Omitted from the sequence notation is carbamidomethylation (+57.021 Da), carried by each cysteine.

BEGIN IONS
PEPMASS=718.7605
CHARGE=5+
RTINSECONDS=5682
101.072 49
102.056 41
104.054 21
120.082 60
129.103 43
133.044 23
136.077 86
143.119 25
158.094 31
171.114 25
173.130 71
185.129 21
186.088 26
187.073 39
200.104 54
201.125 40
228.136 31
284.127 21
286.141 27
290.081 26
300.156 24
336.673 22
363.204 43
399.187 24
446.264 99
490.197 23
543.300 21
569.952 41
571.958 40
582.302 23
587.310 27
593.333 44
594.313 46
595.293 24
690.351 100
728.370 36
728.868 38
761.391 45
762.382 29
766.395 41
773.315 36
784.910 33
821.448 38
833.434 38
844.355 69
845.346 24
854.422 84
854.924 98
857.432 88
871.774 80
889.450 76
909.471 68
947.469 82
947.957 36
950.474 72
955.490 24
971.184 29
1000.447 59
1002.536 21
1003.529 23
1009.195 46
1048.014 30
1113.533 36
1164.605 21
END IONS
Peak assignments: 587.310 = y5, 582.302 = y10++, 762.382 = y13++, 854.422 = y15++, 569.952 = y15+++, 201.125 = b2, 490.197 = b4, 773.315 = b7, 844.355 = b8, 1000.447 = b10, 1113.533 = b11, 158.094 = y1-NH3, 173.130 = a2, 228.136 = AVG internal, 284.127 = EPG internal, 286.141 = PST internal, 300.156 = EAV internal, 101.072 = imm Q, 102.056 = imm E, 104.054 = imm M, 120.082 = imm F, 133.044 = imm C(cam), 854.924 = y15++ isotope
What it could be:
- SLCEPGEAVGLLAAQSIGEPSTQMTLNTFHFAGR, probability 0.90
Mods: only the fixed ones | Chemical formula: C155H245N43O51S2 | Mass error: +8.9 ppm

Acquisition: The sample was obtained from Homo sapiens. Sample conditions: extract: whole proteome; method: triplex SILAC (light/medium/heavy), basic reversed-phase fractionation, Q Exactive; silac mix: light DMSO, medium lenalidomide 1 uM, heavy lenalidomide 10 uM; fraction: 22. Proteolytic enzyme: trypsin. MS/MS fragmentation: HCD.